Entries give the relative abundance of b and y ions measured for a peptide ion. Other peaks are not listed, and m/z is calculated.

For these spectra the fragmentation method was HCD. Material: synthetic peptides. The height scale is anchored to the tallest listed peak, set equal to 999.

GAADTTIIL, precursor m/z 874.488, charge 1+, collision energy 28
	200.103, int 42 <b3>
	245.186, int 125 <y2>
	315.130, int 395 <b4>
	416.178, int 458 <b5>
	517.225, int 812 <b6>
	630.309, int 999 <b7>
	743.393, int 333 <b8>

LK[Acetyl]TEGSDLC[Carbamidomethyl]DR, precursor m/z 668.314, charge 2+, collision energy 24
	175.119, int 30 <y1>
	284.197, int 559 <b2>
	290.146, int 20 <y2>
	385.245, int 110 <b3>
	450.177, int 40 <y3>
	514.287, int 40 <b4>
	563.261, int 60 <y4>
	611.772, int 160 <y10++>
	678.288, int 50 <y5>
	765.320, int 50 <y6>
	822.341, int 200 <y7>
	951.384, int 220 <y8>
	1052.431, int 999 <y9>

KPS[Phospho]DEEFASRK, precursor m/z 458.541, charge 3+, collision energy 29
	147.113, int 30 <y1>
	195.627, int 20 <y3++>
	226.155, int 340 <b2>
	231.145, int 100 <y4++>
	303.214, int 30 <y2>
	304.679, int 260 <y5++>
	369.201, int 30 <y6++>
	390.246, int 460 <y3>
	433.722, int 30 <y7++>
	461.283, int 999 <y4>
	491.235, int 20 <y8++>
	508.180, int 70 <b4>
	608.352, int 500 <y5>
	614.256, int 10 <b10++>
	623.261, int 50 <y10++>
	637.223, int 320 <b5>
	737.394, int 60 <y6>
	766.266, int 490 <b6>
	866.437, int 10 <y7>
	913.334, int 80 <b7>

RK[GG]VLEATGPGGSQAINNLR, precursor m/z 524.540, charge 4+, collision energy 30
	175.119, int 80 <y1>
	258.648, int 20 <y4++>
	288.203, int 40 <y2>
	306.203, int 50 <b4++>
	315.190, int 50 <y5++>
	350.709, int 10 <y6++>
	370.724, int 40 <b5++>
	394.219, int 20 <b11+++>
	399.246, int 20 <b2>
	402.246, int 120 <y3>
	406.243, int 60 <b6++>
	456.767, int 40 <b7++>
	485.277, int 70 <b8++>
	498.315, int 70 <b3>
	516.289, int 999 <y4>
	533.804, int 30 <b9++>
	562.315, int 80 <b10++>
	563.802, int 210 <y11++>
	565.304, int 10 <b16+++>
	590.825, int 160 <b11++>
	592.313, int 100 <y12++>
	611.399, int 80 <b4>
	629.373, int 480 <y5>
	634.341, int 180 <b12++>
	642.836, int 90 <y13++>
	698.371, int 120 <b13++>
	700.410, int 450 <y6>
	733.889, int 150 <b14++>
	740.441, int 120 <b5>
	811.478, int 140 <b6>
	828.469, int 60 <y7>
	912.526, int 120 <b7>
	915.501, int 30 <y8>
	969.548, int 120 <b8>
	972.522, int 30 <y9>
	1029.544, int 30 <y10>

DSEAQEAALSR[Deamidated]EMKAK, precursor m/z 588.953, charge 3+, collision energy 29
	147.113, int 60 <y1>
	203.066, int 280 <b2>
	218.150, int 70 <y2>
	332.109, int 140 <b3>
	403.146, int 50 <b4>
	425.726, int 40 <y7++>
	482.268, int 40 <y8++>
	517.787, int 120 <y9++>
	553.305, int 240 <y10++>
	606.328, int 50 <y5>
	617.827, int 470 <y11++>
	681.856, int 390 <y12++>
	717.375, int 999 <y13++>
	763.413, int 70 <y6>
	781.896, int 519 <y14++>
	850.445, int 190 <y7>
	963.529, int 110 <y8>
	1034.566, int 50 <y9>
	1105.603, int 60 <y10>

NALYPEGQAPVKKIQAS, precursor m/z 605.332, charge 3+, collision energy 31
	106.050, int 20 <y1>
	186.087, int 340 <b2>
	299.171, int 649 <b3>
	305.146, int 60 <y3>
	418.230, int 10 <y4>
	435.774, int 20 <y8++>
	462.235, int 30 <b4>
	546.325, int 50 <y5>
	563.833, int 100 <y11++>
	628.354, int 60 <y12++>
	674.420, int 30 <y6>
	676.880, int 999 <y13++>
	758.412, int 340 <y14++>
	814.954, int 70 <y15++>
	870.541, int 130 <y8>
	941.578, int 40 <y9>
	1126.658, int 30 <y11>
	1255.700, int 10 <y12>
	1352.753, int 10 <y13>

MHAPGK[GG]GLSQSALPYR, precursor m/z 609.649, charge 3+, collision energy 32
	175.119, int 230 <y1>
	269.107, int 999 <b2>
	338.182, int 80 <y2>
	340.144, int 839 <b3>
	435.235, int 909 <y3>
	453.734, int 60 <b8++>
	497.250, int 50 <b9++>
	548.319, int 360 <y4>
	619.356, int 500 <y5>
	706.388, int 939 <y6>
	736.356, int 110 <b6>
	744.402, int 589 <y13++>
	779.920, int 220 <y14++>
	793.377, int 90 <b7>
	834.447, int 400 <y7>
	906.461, int 130 <b8>
	921.479, int 729 <y8>
	1034.563, int 80 <y9>
	1091.584, int 290 <y10>